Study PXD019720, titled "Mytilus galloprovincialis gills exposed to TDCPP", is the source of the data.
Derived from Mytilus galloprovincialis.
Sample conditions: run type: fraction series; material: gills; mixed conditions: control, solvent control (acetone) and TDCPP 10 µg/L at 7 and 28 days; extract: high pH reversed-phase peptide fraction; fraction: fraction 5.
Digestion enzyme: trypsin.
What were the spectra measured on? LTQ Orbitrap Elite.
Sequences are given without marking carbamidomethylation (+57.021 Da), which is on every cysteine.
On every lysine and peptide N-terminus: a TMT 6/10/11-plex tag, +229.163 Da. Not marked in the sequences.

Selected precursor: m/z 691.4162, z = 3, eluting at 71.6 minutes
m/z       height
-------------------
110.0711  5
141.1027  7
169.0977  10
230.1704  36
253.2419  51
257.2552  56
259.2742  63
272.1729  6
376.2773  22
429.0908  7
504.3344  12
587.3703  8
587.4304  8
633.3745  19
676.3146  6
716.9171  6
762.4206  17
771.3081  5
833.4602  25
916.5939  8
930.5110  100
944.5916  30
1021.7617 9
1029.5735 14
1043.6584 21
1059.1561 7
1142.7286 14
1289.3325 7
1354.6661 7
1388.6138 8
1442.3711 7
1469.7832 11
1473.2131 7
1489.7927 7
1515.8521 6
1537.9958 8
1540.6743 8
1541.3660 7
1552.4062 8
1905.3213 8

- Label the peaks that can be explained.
  376.28 is y1; 504.33 is y2; 633.37 is y3; 762.42 is y4; 833.46 is y5; 930.51 is y6; 1029.57 is y7; 587.43 is b1; 944.59 is b5; 1043.66 is b6; 1142.73 is b7; 916.59 is a5; 141.10 is int. PA-CO; 169.10 is int. PA; 230.17 is cleaved tag

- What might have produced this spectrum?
  KAANTVVPAEEQK - 99%

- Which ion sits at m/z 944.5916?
  The peak at m/z 944.5916 belongs to b5, i.e. the first 5 residues (KAANT), charge 1+.